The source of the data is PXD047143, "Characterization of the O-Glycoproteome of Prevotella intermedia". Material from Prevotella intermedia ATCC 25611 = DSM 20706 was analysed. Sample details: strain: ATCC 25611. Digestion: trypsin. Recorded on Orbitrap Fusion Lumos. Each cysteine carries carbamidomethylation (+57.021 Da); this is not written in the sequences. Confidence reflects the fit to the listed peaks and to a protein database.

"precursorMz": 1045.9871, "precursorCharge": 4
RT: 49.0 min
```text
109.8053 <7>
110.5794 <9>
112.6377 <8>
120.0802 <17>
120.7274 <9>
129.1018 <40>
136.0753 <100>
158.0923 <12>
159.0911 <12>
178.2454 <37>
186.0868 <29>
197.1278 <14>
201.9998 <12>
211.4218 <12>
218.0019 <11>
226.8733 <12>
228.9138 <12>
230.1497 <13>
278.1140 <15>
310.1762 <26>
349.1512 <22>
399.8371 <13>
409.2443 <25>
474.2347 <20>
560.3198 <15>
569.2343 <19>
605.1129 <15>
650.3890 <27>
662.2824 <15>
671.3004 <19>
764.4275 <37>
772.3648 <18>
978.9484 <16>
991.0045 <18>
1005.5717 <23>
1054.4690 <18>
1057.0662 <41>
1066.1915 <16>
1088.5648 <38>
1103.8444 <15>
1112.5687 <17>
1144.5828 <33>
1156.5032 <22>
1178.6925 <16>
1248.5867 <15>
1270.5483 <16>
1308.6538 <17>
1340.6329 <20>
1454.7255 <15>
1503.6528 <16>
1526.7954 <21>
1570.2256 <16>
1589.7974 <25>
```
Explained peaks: y2 +YK 310.18; y3 +V 409.24; y6 +AGI 650.39; y7 +N 764.43; y9 +QL 1005.57; y14 1589.80; y19^2 1088.56; b2 +TK 230.15; b8 772.36; b14 1503.65; y1-H2O 129.10; b13-NH3^2 662.28; int(GAG) 186.09; int(GQY) 349.15; int(PVYN) 474.23; immonium Y 136.08
Possible sequences:
1. TKNDGAGQYGYNAYSN[Deamidated]GDQPVYNIHNSM[Oxidation]VQLNAGIVYK (prob. 40%)
2. TKNDGAGQYGYN[Deamidated]AYSNGDQPVYNIHNSM[Oxidation]VQLNAGIVYK (prob. 25%)
3. TKN[Deamidated]DGAGQYGYNAYSNGDQPVYNIHNSM[Oxidation]VQLNAGIVYK (prob. 5%)
Localization is not certain.